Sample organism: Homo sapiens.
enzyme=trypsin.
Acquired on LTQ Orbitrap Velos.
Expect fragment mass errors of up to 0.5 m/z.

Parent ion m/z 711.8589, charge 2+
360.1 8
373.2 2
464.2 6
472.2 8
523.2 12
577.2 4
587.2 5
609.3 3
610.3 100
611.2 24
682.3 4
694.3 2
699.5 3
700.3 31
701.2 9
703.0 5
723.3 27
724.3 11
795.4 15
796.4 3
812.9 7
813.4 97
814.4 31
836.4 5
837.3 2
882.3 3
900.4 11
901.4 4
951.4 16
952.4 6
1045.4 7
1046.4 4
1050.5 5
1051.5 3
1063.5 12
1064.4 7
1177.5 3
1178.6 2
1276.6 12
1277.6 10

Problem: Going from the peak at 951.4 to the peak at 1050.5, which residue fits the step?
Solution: The gap amounts to 99.1; the matching residue is valine (V) at residue mass 99.1.

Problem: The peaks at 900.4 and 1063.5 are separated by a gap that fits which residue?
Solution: A residue mass of 163.1, that of tyrosine (Y), matches the observed gap of 163.1.

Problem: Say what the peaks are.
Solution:
y3 360.1
y4 523.2
y5 610.3
y6 723.3
y7 836.4
y8 951.4
y9 1050.5
b4 373.2
b5 472.2
b6 587.2
b7 700.3
b8 813.4
b9 900.4
b10 1063.5
b11 1177.5
b12 1276.6
b7-H2O 682.3
b8-H2O 795.4
b9-H2O 882.3
b10-H2O 1045.4
p-H2O++ 703.0
y5 isotope 611.2
b7 isotope 701.2
y6 isotope 724.3
b8-H2O isotope 796.4
b8 isotope 814.4
y7 isotope 837.3
b9 isotope 901.4
y8 isotope 952.4
b10-H2O isotope 1046.4
y9 isotope 1051.5
b10 isotope 1064.4
b11 isotope 1178.6
b12 isotope 1277.6

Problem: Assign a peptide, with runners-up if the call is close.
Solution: ADSVVDLLSYNVQ
P(correct): 99%

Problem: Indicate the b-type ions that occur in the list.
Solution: b4, b5, b6, b7, b8, b9, b10, b11 and b12.

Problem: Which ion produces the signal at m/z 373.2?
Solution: That peak, m/z 373.2, is b4: the first 4 residues (ADSV), charge 1+.